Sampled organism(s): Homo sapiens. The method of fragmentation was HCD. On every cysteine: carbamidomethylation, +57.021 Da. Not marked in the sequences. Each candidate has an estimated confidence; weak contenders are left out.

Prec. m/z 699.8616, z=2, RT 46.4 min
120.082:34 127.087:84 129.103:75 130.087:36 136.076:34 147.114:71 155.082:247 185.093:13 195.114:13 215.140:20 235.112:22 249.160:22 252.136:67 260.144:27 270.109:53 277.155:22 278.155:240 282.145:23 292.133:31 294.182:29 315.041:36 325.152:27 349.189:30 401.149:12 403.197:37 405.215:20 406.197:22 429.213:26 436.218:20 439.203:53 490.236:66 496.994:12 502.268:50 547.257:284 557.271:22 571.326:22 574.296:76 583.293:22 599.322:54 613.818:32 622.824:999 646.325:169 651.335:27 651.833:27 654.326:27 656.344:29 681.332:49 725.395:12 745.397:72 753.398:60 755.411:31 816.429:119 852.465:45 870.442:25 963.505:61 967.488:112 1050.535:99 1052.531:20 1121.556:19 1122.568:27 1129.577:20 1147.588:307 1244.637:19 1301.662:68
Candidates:
1. PGPPSFAVVGPDMK (confidence 0.99)
PTMs: none
Molecular formula: C64H99N15O18S
Calculated mass: 1397.7013 Da
Mass error: +5.2 ppm
Cleavages seen: 12 of 13
From protein: Actin-binding LIM protein 1 (ABLIM1, O14639)
Organism: Homo sapiens
Measured neutral mass: 1397.709 Da
Residues the ladder does not order: P11-D12
Matched peaks:
immonium F 120.082
a2 127.087
y1-H2O 129.103
y1-NH3 130.087
y1 147.114
b2 155.082
int(PS) 185.093
int(PP) 195.114
b3 252.136
y2-H2O 260.144
int(GPD) 270.109
y2 278.155
int(PPS) 282.145
b4 349.189
int(GPDM) 401.149
int(PSFA) 403.197
int(SFAV) 405.215
int(PPSF) 429.213
b5 436.218
y4 490.236
int(PSFAV) 502.268
y5 547.257
y11(2+) 574.296
b6 583.293
int(PPSFAV) 599.322
y12-H2O(2+) 613.818
y12(2+) 622.824
y6 646.325
y13(2+) 651.335
y13(2+)+i 651.833
b7 654.326
y7 745.397
b8 753.398
y8 816.429
b9 852.465
y9 963.505
y10 1050.535
y11-H2O 1129.577
y11 1147.588
y12 1244.637
y13 1301.662